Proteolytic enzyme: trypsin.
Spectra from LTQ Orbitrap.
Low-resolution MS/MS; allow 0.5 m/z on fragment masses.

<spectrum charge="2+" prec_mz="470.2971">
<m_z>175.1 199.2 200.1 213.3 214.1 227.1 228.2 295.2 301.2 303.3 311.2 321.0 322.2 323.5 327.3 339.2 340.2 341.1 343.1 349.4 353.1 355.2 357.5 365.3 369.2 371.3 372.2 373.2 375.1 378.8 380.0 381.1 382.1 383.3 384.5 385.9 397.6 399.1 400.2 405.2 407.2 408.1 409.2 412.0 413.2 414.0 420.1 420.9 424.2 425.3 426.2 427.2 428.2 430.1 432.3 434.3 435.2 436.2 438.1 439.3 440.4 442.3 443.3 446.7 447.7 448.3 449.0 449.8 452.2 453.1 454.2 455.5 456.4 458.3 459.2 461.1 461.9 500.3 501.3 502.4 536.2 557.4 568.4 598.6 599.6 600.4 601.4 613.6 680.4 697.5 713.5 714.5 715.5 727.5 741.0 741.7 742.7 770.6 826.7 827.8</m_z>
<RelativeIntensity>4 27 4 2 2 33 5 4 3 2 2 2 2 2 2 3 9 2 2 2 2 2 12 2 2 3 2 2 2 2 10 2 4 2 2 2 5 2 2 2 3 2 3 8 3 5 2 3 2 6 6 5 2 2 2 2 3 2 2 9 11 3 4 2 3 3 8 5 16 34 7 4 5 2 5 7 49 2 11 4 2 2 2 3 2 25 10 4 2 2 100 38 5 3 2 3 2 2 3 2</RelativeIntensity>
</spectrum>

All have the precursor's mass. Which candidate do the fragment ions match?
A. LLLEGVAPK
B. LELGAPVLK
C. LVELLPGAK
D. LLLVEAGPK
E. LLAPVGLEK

D.

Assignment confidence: 98%
Labelled peaks: y7 713.5; y7 13C 714.5; b2 227.1; a2 199.2; y6 600.4; y7++ 357.5; y5 501.3; y6 13C 601.4; b3 340.2; b4 439.3; y5 13C 502.4; y3 301.2